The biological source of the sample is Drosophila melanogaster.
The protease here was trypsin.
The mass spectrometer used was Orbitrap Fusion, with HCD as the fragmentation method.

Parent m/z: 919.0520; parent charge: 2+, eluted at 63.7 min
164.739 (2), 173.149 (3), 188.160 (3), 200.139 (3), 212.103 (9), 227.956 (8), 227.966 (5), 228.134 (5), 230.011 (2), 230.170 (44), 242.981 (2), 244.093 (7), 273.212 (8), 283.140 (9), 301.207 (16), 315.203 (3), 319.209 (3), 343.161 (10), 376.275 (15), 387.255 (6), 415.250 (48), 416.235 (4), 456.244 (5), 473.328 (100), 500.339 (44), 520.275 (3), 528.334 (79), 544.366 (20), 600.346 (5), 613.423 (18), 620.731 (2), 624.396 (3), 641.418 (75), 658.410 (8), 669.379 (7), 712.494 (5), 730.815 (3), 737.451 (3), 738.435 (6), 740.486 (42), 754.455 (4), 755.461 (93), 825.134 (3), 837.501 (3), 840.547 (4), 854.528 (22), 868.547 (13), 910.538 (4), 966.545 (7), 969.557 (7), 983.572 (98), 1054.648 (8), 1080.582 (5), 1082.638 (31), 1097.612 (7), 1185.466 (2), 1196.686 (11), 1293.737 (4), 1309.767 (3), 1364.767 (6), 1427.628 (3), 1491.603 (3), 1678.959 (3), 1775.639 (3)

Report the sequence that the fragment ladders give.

From precursor m/z 919.0520 and charge 2+, the neutral mass comes to 1836.089 Da.

From a start of water plus a proton (19.018), the y ions read from the C-terminal end:
y1 376.275: +357.257 = K(+229.16)
y2 473.328: +97.053 = P
y3 544.366: +71.038 = A
y4 658.410: +114.044 = N
y5 755.461: +97.051 = P
y6 854.528: +99.067 = V
y7 969.557: +115.029 = D
y8 1097.612: +128.055 = Q
y9 1196.686: +99.074 = V
y10 1309.767: +113.081 = L/I
From the last y ion to the intact peptide (MH+): 527.33 = an unassigned stretch

We read the b series from the N-terminus, starting from a proton (1.007):
b1 301.207: +300.200 = A with the terminal +229.16
b2 415.250: +114.043 = N
b3 528.334: +113.084 = L/I
b4 641.418: +113.084 = L/I
b5 740.486: +99.068 = V
b6 868.547: +128.061 = Q
b7 983.572: +115.025 = D
b8 1082.638: +99.066 = V
b10 1293.737: +211.099 = a gap, perhaps N + P
b11 1364.767: +71.030 = A
End of the b ladder to MH+ - H2O: 454.32 = a gap, perhaps K(+229.16) + P

It matches (tmt)-ANLIVQDVPNAPK(tmt), which is 1836.087 Da by calculation. Note that the steps do not separate L from I.

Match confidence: 99%
Peak annotations: 200.14 int(NL-CO), 212.10 int(PN), 228.13 int(NL), 230.17 intact tag, 244.09 int(QD), 273.21 a1, 283.14 int(PNA), 301.21 b1, 343.16 int(VQD), 376.28 y1, 387.26 a2, 415.25 b2, 456.24 int(IVQD), 473.33 y2, 500.34 a3, 528.33 b3, 544.37 y3, 613.42 a4, 624.40 b4-NH3, 641.42 b4, 658.41 y4, 712.49 a5, 738.44 y5-NH3, 740.49 b5, 755.46 y5, 837.50 y6-NH3, 840.55 a6, 854.53 y6, 868.55 b6, 910.54 precursor-NH3++, 966.55 b7-NH3, 969.56 y7, 983.57 b7, 1054.65 a8, 1080.58 y8-NH3, 1082.64 b8, 1097.61 y8, 1196.69 y9, 1293.74 b10, 1309.77 y10, 1364.77 b11